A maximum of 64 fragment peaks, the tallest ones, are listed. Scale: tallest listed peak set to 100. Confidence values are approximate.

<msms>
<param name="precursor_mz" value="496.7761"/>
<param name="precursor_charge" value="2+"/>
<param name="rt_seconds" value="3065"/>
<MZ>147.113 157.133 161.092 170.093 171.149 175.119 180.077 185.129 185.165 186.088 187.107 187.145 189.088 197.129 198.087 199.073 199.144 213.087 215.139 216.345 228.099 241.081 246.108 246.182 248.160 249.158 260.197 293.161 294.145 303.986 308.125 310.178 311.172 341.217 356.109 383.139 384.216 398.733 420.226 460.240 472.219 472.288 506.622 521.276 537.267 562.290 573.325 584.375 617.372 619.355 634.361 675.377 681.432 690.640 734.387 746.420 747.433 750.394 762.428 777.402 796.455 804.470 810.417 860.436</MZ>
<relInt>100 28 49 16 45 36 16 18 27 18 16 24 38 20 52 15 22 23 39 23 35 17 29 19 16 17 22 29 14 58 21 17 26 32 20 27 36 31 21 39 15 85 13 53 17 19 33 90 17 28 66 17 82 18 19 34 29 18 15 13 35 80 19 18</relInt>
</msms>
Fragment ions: {"147.113": "y1+", "804.470": "y7+", "634.361": "y5+", "521.276": "y4+", "161.092": "a2+", "189.088": "b2+", "228.099": "b3-H2O+", "573.325": "b6+", "246.108": "b3+", "260.197": "y2+", "420.226": "y3+"}
Assignment: TSGLITC[Carbamidomethyl]LK
Match confidence: 99%
Lower-ranked matches: nothing close
Error: +0.4 ppm
Backbone bonds with an ion: 7 of 8
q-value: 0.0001
From protein: Complement factor H (CFH, Q28085)
Species: Bos taurus
Neutral mass: 991.538 Da

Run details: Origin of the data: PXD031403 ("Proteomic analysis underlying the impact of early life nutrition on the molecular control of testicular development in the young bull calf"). Biological source: Bos taurus. Testis tissue homogenized, digested with PreOmics iST kit; label-free DDA on Q Exactive HF-X with M-Class UPLC, C18 column, 85 min gradient. Sample conditions: material: testes parenchyma. The proteins had been digested by trypsin. These are HCD spectra.